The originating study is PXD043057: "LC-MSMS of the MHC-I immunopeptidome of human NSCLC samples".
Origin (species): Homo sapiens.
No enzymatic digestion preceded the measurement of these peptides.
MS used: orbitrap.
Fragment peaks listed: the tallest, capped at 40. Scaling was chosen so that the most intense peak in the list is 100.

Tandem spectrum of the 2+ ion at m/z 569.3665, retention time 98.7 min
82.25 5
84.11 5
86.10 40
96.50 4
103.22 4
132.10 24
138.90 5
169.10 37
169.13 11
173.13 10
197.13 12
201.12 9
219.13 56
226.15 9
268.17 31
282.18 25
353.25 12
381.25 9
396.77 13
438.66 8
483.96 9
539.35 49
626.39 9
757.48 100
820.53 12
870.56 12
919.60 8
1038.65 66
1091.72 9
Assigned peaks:
m/z 132.10: y1
m/z 219.13: y2
m/z 757.48: y7
m/z 870.56: y8
m/z 1038.65: y10
m/z 197.13: b2
m/z 268.17: b3
m/z 381.25: b4
m/z 919.60: b9
m/z 201.12: y2-18
m/z 169.13: a2
m/z 353.25: a4
m/z 169.10: PA internal
m/z 226.15: PK internal
m/z 282.18: PAL internal
m/z 539.35: PKSLI internal
m/z 626.39: PKSLIS internal
m/z 86.10: L/I immonium
Best match: VPALPKSLISL
Assignment confidence: 99%
Modified residues: none
Calculated monoisotopic mass: 1136.7169 Da
Precursor mass error: +1.4 ppm
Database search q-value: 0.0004
Protein: Toll-like receptor 9 (TLR9, Q9NR96)
Location: 138-148
Species: Homo sapiens
Precursor neutral mass: 1136.718 Da